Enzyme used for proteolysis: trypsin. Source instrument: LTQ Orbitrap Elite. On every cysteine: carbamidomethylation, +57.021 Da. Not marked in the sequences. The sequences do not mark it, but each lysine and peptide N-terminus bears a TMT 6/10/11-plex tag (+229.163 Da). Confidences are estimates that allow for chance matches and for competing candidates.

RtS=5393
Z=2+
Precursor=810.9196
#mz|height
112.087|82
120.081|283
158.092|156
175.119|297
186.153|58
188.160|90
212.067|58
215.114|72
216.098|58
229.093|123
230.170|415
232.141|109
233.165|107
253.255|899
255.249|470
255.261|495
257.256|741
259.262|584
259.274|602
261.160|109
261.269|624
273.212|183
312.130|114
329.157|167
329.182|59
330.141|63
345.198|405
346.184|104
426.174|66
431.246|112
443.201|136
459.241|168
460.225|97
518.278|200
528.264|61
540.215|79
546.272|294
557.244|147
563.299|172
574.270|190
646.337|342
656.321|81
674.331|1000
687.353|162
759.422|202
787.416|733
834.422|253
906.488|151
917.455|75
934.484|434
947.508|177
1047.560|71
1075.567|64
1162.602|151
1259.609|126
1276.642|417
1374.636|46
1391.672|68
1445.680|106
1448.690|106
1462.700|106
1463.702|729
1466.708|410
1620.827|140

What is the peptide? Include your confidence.
#1 DNSQLFINNNGR, 0.99

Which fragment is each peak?
175.12 is y1 +R, 232.14 is y2 +G, 346.18 is y3 +N, 460.23 is y4 +N, 574.27 is y5 +N, 687.35 is y6 +I, 834.42 is y7 +F, 947.51 is y8 +L, 1075.57 is y9 +Q, 1162.60 is y10 +S, 1276.64 is y11 +N, 345.20 is b1 +D, 459.24 is b2 +N, 546.27 is b3 +S, 674.33 is b4 +Q, 787.42 is b5 +L, 934.48 is b6 +F, 1047.56 is b7 +I, 158.09 is y1-NH3, 215.11 is y2-NH3, 329.16 is y3-NH3, 443.20 is y4-NH3, 557.24 is y5-NH3, 1259.61 is y11-NH3, 528.26 is b3-H2O, 656.32 is b4-H2O, 917.46 is b6-NH3, 431.25 is a2, 518.28 is a3, 646.34 is a4, 759.42 is a5, 906.49 is a6, 1620.83 is precursor, 216.10 is int. SQ, 229.09 is int. NN, 233.17 is int. LF-CO, 261.16 is int. LF, 312.13 is int. NSQ-H2O, 329.18 is int. SQL, 330.14 is int. NSQ, 112.09 is imm R-NH3, 120.08 is imm F, 230.17 is cleaved tag

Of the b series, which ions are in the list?
b1, b2, b3, b4, b5, b6 and b7.

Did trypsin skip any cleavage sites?
No.